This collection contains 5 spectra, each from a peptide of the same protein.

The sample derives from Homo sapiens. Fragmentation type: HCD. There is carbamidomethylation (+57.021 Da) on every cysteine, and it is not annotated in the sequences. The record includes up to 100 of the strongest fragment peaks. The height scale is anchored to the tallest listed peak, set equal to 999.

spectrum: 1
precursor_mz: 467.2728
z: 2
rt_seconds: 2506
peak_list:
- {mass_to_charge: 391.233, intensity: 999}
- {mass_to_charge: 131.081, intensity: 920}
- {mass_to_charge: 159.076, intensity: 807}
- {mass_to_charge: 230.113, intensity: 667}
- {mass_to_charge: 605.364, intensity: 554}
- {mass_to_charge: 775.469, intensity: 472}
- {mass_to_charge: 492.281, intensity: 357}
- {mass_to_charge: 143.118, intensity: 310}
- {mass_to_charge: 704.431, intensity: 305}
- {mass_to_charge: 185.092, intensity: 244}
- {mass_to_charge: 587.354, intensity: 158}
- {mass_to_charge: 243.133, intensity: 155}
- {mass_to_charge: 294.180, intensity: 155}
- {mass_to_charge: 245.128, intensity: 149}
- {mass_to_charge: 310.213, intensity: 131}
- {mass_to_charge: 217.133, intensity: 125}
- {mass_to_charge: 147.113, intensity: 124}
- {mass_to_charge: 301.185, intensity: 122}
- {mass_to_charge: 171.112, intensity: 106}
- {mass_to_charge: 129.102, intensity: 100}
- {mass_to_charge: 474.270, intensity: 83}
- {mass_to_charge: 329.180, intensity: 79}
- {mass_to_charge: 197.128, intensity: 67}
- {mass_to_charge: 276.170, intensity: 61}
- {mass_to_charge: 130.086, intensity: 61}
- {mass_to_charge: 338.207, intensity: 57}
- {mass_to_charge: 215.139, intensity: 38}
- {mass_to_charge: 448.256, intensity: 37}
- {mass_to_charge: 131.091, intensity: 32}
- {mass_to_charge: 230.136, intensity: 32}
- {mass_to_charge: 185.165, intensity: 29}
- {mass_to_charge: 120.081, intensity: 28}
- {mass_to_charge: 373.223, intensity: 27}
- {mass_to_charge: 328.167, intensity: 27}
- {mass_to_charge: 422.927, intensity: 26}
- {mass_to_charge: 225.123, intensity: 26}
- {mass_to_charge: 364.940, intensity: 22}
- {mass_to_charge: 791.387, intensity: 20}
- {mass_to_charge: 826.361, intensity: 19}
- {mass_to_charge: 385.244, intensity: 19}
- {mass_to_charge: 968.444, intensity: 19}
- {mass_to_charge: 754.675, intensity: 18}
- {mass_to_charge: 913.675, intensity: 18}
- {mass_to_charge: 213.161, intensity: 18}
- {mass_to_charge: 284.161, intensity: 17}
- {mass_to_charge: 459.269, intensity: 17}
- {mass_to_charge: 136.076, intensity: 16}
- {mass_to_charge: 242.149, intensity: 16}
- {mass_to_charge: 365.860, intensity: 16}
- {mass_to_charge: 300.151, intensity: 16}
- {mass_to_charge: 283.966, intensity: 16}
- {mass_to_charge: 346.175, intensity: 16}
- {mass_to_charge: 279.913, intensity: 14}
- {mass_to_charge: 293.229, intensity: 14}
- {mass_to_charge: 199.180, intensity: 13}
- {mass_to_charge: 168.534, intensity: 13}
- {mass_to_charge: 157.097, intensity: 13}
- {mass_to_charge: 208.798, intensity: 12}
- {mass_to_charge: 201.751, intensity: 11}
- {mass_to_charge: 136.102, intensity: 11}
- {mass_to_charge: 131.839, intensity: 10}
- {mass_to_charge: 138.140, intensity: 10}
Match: SAAVITPFK
Match confidence: 99%
Competing matches: none close
Assignments: Imm-F at 120.081; y1-18 at 129.102; y1-17 at 130.086; a2 at 131.081; int AV-28 at 143.118; y1 at 147.113; b2 at 159.076; int AV at 171.112; int VI-28 at 185.165; int IT-18 at 197.128; int VI at 213.161; int IT at 215.139; int PF-28 at 217.133; b3 at 230.113; int AAV at 242.149; int PF at 245.128; y2-18 at 276.170; y2 at 294.180; a4 at 301.185; int TPF-18 at 328.167; b4 at 329.180; int TPF at 346.175; y3-18 at 373.223; int AVIT at 385.244; y3 at 391.233; y4-18 at 474.270; y4 at 492.281; y5-18 at 587.354; y5 at 605.364; y6 at 704.431; y7 at 775.469

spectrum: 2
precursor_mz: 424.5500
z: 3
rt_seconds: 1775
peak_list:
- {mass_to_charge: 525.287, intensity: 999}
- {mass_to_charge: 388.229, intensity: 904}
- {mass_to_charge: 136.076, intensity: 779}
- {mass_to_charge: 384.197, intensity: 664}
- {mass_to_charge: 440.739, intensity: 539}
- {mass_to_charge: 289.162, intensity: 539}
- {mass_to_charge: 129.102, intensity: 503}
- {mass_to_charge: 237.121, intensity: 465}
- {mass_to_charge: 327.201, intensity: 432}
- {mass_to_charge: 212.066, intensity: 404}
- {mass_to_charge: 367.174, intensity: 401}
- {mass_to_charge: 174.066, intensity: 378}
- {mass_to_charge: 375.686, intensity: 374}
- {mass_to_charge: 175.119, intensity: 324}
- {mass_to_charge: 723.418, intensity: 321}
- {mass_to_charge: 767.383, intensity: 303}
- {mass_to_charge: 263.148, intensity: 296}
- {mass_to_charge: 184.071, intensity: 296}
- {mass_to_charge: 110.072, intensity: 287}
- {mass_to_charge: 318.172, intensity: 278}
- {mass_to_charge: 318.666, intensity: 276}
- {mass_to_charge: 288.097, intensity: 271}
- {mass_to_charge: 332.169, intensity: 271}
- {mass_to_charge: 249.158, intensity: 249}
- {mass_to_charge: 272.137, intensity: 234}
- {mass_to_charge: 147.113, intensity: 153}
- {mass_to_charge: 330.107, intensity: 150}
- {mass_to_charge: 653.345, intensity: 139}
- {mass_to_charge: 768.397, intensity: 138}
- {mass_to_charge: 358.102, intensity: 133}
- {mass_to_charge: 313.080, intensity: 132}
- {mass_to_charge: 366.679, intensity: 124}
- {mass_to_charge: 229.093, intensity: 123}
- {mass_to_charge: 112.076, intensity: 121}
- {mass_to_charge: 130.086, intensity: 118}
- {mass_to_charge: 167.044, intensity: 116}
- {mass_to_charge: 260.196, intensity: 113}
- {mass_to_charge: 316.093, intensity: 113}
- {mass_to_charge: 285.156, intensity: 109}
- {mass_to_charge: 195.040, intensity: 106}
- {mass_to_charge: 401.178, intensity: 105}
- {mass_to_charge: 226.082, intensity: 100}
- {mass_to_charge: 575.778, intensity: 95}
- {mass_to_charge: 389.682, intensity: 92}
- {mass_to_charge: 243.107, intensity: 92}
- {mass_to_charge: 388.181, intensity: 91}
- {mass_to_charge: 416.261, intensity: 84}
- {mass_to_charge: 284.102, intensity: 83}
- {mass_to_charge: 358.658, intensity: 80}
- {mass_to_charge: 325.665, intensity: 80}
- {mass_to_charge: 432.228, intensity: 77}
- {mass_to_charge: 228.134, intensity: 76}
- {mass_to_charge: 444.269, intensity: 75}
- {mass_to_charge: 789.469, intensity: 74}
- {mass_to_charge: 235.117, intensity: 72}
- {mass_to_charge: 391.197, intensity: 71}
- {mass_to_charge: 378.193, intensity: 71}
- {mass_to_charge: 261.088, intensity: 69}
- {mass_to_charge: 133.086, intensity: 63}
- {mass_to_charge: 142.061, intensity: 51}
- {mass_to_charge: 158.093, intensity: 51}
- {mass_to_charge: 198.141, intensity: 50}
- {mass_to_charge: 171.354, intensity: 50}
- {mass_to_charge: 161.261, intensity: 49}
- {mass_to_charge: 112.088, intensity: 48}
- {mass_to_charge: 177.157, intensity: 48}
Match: NNYLNQHVNR
Match confidence: 90%
Competing matches: none close
Assignments: Imm-H at 110.072; Imm-R-17 at 112.088; Imm-Y at 136.076; y1-17 at 158.093; y1 at 175.119; b2-17 at 212.066; int LN at 228.134; b2 at 229.093; int NQ at 243.107; y4^2 at 263.148; y2-17 at 272.137; y2 at 289.162; y5-17^2 at 318.666; y6-17^2 at 375.686; y6^2 at 384.197; y3 at 388.229; int NYL at 391.197; y7-17^2 at 432.228; y7^2 at 440.739; y4 at 525.287; y5 at 653.345; y6 at 767.383

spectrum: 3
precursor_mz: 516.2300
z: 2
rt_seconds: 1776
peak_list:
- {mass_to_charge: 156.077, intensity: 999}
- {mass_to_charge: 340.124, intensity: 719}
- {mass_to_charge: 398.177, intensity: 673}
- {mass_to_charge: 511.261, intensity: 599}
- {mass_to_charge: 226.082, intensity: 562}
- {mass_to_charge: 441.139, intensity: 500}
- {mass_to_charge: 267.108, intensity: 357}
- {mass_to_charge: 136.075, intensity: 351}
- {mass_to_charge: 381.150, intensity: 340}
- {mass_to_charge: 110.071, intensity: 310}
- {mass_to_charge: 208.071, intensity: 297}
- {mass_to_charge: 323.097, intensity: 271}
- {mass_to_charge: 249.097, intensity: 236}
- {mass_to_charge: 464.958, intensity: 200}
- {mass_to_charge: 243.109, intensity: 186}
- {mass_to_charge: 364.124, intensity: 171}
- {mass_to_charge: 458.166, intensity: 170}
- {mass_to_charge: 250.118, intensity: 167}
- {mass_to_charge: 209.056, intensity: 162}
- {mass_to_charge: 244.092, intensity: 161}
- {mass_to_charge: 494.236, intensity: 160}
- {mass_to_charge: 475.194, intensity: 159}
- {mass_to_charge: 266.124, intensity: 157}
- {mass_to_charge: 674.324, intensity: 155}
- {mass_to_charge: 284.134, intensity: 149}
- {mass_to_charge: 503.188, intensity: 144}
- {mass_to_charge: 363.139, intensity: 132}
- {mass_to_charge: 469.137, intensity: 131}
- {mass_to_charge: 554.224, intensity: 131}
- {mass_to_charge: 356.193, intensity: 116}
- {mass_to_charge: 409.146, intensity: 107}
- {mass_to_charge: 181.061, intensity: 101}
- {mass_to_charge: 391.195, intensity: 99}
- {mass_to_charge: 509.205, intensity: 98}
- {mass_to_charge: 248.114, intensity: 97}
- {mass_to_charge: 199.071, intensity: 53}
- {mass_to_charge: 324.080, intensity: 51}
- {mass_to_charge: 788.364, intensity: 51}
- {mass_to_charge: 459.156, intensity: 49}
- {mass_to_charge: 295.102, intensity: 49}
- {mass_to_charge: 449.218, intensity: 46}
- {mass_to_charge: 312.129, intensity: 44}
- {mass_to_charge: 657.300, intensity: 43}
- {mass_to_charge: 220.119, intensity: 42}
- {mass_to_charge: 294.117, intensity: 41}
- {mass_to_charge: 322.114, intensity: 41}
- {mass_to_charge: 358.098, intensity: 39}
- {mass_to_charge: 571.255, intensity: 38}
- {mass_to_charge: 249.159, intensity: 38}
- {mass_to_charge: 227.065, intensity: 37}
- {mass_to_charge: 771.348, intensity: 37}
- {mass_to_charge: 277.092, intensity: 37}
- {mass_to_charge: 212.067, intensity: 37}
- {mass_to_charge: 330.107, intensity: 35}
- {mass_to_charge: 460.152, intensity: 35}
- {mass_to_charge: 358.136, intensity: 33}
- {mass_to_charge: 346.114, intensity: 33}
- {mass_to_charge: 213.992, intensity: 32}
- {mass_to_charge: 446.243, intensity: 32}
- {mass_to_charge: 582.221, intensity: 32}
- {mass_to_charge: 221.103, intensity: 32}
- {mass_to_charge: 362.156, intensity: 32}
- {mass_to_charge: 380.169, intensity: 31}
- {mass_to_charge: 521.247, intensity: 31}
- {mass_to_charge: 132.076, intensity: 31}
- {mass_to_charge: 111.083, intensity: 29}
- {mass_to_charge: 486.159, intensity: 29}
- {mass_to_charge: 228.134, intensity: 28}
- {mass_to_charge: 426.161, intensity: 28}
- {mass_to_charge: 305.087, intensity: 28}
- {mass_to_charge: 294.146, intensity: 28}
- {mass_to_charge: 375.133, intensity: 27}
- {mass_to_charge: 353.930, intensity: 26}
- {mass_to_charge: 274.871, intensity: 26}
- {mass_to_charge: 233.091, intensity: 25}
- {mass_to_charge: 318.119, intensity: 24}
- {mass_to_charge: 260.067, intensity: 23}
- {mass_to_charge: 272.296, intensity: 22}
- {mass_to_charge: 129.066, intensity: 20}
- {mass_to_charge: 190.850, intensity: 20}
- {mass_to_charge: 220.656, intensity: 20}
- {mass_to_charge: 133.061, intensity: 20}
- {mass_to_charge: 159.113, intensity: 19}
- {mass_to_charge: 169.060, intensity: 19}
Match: ENNYLNQH
Match confidence: 99%
Competing matches: none close
Assignments: Imm-H at 110.071; Imm-Y at 136.075; y1 at 156.077; b2-18 at 226.082; b2-17 at 227.065; int LN at 228.134; int NQ at 243.109; b2 at 244.092; y2-18 at 266.124; y2-17 at 267.108; y2 at 284.134; b3-18 at 340.124; int LNQ at 356.193; b3 at 358.136; y3-18 at 380.169; y3-17 at 381.150; int NYL at 391.195; y3 at 398.177; y4-17 at 494.236; b4-18 at 503.188; y4 at 511.261; y5-17 at 657.300; y5 at 674.324; y6 at 788.364

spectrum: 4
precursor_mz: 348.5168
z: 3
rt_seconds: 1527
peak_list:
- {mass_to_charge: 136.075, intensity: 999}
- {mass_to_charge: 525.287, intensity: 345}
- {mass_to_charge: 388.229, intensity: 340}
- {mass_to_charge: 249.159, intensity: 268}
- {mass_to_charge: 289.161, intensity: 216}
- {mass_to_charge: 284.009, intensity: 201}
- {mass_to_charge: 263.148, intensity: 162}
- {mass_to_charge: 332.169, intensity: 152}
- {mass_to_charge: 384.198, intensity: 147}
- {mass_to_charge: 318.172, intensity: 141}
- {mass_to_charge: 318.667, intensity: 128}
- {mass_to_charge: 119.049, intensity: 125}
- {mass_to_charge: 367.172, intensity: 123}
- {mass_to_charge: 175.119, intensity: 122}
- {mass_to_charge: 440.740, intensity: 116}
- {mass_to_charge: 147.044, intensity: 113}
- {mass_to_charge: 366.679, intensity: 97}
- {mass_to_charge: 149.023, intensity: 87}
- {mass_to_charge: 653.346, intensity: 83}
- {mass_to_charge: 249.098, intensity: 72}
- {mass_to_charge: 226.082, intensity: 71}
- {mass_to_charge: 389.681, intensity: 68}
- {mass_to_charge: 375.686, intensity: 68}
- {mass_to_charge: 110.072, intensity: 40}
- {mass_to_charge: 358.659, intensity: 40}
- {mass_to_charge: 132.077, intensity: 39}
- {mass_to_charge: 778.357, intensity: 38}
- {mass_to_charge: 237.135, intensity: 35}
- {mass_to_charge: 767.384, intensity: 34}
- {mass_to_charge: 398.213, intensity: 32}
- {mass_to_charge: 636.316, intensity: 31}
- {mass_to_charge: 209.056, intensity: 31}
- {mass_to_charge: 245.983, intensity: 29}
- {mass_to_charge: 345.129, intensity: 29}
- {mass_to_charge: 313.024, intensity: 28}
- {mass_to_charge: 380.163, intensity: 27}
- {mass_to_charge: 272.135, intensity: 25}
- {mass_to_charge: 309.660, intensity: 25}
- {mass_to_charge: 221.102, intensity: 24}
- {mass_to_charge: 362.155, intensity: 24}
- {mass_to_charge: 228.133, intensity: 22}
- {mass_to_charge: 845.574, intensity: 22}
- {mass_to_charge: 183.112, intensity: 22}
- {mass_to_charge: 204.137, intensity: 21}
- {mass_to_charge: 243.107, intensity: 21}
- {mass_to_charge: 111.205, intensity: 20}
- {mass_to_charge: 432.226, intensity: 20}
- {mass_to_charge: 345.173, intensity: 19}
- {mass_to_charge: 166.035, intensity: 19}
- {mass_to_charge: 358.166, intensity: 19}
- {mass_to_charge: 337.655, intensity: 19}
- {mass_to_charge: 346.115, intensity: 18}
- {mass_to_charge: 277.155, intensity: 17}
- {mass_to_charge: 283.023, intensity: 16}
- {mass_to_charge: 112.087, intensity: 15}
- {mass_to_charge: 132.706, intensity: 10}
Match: YLNQHVNR
Match confidence: 99%
Competing matches: none close
Assignments: Imm-H at 110.072; Imm-R-17 at 112.087; Imm-Y at 136.075; y1 at 175.119; int LN at 228.133; int HV at 237.135; int NQ at 243.107; a2 at 249.159; y4^2 at 263.148; y2-17 at 272.135; b2 at 277.155; y2 at 289.161; y5-17^2 at 318.667; y6-17^2 at 375.686; y6^2 at 384.198; y3 at 388.229; y7-17^2 at 432.226; y7^2 at 440.740; y4 at 525.287; y5-17 at 636.316; y5 at 653.346; y6 at 767.384

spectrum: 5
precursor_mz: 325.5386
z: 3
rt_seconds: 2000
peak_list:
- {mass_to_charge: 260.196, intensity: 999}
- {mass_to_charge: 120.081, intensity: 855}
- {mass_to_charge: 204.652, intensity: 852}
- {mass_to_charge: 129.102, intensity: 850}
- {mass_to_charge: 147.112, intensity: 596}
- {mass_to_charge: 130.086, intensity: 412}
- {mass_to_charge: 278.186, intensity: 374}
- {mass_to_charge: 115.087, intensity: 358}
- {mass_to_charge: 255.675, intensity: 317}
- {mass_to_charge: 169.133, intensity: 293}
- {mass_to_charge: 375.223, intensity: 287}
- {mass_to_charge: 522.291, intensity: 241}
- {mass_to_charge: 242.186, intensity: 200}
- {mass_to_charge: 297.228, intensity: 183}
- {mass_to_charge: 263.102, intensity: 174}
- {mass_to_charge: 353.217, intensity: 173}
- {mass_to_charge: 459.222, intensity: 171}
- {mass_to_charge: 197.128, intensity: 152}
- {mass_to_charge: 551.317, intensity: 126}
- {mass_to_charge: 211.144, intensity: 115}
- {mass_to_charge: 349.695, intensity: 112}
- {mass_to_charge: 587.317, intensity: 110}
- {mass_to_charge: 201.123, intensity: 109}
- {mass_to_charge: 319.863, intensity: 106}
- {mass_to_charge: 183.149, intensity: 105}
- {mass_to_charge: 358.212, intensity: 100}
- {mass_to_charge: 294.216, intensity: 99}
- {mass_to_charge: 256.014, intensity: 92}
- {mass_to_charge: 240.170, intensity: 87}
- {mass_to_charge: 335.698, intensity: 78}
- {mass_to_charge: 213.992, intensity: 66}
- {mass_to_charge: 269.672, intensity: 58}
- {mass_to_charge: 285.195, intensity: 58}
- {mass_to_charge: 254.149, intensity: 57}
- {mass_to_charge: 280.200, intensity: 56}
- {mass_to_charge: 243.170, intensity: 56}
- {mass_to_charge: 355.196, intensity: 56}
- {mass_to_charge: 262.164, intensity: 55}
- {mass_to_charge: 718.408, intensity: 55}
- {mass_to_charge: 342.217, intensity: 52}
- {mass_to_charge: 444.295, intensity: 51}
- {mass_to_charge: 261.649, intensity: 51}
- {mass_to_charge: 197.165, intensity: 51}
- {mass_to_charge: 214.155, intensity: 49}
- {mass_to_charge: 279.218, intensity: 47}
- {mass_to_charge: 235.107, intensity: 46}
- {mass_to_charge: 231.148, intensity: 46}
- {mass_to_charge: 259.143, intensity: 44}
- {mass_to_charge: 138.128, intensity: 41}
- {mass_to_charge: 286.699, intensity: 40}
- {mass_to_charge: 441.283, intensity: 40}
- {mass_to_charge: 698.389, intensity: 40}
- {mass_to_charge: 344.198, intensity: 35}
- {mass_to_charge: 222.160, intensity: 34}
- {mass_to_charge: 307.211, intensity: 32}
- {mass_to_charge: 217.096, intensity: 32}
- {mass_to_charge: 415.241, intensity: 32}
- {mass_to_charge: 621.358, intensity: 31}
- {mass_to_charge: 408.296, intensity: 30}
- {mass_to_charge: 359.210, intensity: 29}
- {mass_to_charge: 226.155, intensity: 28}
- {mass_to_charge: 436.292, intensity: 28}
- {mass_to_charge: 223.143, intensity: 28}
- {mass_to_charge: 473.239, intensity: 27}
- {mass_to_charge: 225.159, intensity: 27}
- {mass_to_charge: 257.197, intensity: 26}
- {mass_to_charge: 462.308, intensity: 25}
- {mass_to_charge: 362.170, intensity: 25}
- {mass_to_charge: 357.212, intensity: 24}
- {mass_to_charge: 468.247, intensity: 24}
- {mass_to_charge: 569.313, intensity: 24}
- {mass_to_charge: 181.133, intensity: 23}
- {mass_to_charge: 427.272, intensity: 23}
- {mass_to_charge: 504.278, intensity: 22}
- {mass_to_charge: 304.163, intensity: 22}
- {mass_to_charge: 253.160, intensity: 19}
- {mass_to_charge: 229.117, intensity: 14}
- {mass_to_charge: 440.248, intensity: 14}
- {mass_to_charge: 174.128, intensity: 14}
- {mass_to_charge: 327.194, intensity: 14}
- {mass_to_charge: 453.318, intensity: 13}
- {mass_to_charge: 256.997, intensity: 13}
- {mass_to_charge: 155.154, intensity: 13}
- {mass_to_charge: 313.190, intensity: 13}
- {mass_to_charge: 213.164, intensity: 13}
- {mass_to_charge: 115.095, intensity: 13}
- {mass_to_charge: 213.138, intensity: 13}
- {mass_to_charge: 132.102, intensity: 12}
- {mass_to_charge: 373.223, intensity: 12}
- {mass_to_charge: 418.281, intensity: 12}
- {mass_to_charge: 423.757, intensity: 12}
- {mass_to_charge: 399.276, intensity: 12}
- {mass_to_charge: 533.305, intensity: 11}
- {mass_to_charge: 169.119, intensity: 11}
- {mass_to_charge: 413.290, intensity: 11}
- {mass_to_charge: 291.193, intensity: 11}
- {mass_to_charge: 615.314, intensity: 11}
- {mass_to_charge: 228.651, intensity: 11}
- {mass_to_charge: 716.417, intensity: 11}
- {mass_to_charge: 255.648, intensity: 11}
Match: KKPVFDLK
Match confidence: 99%
Competing matches: none close
Assignments: Imm-F at 120.081; b2^2 at 129.102; y1-17 at 130.086; y1 at 147.112; int PV-28 at 169.133; int PV at 197.128; int DL-28 at 201.123; int KP at 226.155; int DL at 229.117; int FD-28 at 235.107; b2-17 at 240.170; y2-18 at 242.186; y2-17 at 243.170; b2 at 257.197; y2 at 260.196; y4^2 at 261.649; int FD at 263.102; precursor-17^3 at 319.863; int PVF at 344.198; b6-17^2 at 349.695; y3-18 at 357.212; b6^2 at 358.212; int VFD at 362.170; y3 at 375.223; y7-17^2 at 415.241; y7^2 at 423.757; b4-17 at 436.292; b4 at 453.318; int PVFD at 459.222; y4-18 at 504.278; y4 at 522.291; y5 at 621.358; b6-17 at 698.389; y6 at 718.408

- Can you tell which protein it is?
  Nucleolar and spindle-associated protein 1 (NUSAP1, Q9BXS6).

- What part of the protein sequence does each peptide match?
  SAAVITPFK (333-341), KKPVFDLK (354-361), ENNYLNQH (385-392), NNYLNQHVNR (386-395), YLNQHVNR (388-395).

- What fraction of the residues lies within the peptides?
  Out of 441 residues, 28; that is 6%.